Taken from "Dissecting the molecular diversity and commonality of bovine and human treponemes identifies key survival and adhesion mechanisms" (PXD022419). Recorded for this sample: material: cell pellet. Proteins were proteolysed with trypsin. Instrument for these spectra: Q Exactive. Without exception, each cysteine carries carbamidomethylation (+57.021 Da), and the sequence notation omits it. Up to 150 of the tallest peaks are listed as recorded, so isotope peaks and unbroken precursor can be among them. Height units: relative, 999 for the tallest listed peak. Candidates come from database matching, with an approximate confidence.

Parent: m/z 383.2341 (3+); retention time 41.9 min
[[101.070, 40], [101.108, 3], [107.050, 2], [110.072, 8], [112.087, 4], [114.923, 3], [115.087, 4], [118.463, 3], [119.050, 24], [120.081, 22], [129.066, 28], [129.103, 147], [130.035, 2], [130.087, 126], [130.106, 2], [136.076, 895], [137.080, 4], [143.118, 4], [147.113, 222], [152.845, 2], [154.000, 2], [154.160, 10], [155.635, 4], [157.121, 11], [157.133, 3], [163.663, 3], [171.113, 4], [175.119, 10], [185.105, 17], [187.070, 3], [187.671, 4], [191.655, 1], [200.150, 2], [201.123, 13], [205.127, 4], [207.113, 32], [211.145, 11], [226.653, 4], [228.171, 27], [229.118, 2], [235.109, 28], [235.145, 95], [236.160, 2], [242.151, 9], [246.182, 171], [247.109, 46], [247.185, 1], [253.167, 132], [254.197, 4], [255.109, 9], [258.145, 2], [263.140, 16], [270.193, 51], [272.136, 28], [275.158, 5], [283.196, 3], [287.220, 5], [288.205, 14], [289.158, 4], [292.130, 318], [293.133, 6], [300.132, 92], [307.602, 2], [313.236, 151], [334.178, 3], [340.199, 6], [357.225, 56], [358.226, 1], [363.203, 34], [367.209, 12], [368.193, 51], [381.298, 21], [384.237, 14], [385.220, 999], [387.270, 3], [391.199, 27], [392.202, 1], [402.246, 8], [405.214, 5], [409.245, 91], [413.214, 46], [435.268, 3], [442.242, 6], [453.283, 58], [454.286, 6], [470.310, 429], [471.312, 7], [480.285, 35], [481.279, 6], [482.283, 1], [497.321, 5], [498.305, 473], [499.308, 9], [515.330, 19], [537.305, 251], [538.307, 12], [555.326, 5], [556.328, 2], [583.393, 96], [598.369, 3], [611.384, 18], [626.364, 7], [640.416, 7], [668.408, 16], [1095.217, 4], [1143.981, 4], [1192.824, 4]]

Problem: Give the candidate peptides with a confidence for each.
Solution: IRDLIGAYVK
Estimated probability: 99%

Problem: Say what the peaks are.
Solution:
mz,ion
385.22,b3
136.08,imm. Y
498.31,b4
470.31,a4
292.13,int. GAY
537.31,y5
147.11,y1
246.18,y2
129.10,y1-H2O
253.17,b2-NH3
130.09,y1-NH3
583.39,a5
235.15,int. YV-CO
409.25,y3
357.23,a3
270.19,b2
368.19,b3-NH3
101.07,int. GA-CO
480.29,y4
207.11,int. AY-CO
272.14,int. RD
235.11,int. AY
129.07,int. GA
391.20,int. GAYV
228.17,y2-H2O
611.38,b5
263.14,int. YV
668.41,b6
201.12,int. DL-CO
367.21,b3-H2O
538.31,y5 isotope
242.15,int. IGA
499.31,b4 isotope
640.42,a6
471.31,a4 isotope
481.28,b4-NH3
293.13,int. GAY isotope
405.21,int. IGAY
112.09,imm. R-NH3
171.11,int. IG
137.08,imm. Y isotope
143.12,int. IG-CO
205.13,y3^2+
334.18,int. AYV
101.11,imm. K
229.12,int. DL
130.11,y1-H2O isotope
247.19,y2 isotope
392.20,int. GAYV isotope
358.23,a3 isotope
482.28,b4-NH3 isotope

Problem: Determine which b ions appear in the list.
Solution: b2, b3, b4, b5 and b6.

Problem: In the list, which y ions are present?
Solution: y1, y2, y3, y4 and y5.

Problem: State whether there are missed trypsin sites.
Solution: 1 altogether: after R2.